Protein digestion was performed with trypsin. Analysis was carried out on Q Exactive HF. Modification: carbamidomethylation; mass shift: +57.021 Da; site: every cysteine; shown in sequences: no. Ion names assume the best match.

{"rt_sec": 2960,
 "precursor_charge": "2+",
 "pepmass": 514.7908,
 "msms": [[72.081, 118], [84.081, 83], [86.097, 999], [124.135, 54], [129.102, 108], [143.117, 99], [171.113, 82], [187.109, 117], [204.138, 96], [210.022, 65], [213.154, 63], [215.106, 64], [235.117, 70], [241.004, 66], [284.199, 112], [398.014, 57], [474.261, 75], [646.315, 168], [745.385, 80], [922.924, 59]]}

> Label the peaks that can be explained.
72.081 is Imm-V, 84.081 is Imm-K-NH3, 86.097 is Imm-L/I, 129.102 is y(1)-H2O, 143.117 is a(2), 171.113 is b(2), 187.109 is y(2)-NH3, 204.138 is y(2), 284.199 is b(3), 474.261 is y(5), 646.315 is y(7), 745.385 is y(8)

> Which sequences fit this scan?
IGIVGDNGVGK 99%

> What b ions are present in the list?
b2 and b3.